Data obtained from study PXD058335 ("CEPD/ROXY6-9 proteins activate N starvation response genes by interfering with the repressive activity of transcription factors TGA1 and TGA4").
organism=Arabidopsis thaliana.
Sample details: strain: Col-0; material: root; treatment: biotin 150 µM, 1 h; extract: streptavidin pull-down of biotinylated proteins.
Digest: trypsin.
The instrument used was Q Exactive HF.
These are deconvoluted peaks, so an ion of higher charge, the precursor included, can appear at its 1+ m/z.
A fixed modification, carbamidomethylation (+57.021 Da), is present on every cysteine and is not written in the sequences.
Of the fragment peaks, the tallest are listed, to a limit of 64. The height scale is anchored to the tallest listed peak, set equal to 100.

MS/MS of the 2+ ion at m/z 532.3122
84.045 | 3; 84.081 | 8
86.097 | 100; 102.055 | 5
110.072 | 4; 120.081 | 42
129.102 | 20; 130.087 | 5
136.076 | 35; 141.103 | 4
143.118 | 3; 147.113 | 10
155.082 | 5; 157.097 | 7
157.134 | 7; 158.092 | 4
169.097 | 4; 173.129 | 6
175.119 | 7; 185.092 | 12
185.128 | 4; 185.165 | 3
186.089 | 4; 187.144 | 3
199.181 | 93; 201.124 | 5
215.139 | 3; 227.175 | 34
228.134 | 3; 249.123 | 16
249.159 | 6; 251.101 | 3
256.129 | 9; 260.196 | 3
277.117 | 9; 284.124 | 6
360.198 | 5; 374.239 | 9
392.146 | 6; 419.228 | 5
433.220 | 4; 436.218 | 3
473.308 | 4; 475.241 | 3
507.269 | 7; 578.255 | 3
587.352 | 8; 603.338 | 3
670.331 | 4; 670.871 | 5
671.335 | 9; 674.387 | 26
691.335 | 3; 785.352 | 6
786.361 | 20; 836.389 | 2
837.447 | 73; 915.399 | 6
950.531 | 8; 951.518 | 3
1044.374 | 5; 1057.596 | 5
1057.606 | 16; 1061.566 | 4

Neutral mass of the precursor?
The expression (m/z − 1.00728) × 2 evaluates to 1062.610 Da.

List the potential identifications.
LLYSNVNLK
How sure: 0.99

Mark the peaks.
* 84.081 = imm. K-NH3
* 86.097 = imm. L/I
* 129.102 = y1-H2O
* 130.087 = y1-NH3
* 136.076 = imm. Y
* 147.113 = y1
* 199.181 = a2
* 227.175 = b2
* 228.134 = int. NL
* 251.101 = int. YS
* 260.196 = y2
* 374.239 = y3
* 419.228 = y7^2
* 473.308 = y4
* 587.352 = y5
* 674.387 = y6
* 837.447 = y7
* 950.531 = y8

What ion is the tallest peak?
The peak at m/z 86.097 is imm. L/I: the immonium ion of leucine or isoleucine.

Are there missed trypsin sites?
No missed sites.

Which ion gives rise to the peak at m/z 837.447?
The m/z 837.447 peak is y7, meaning the last 7 residues (YSNVNLK), charge 1+.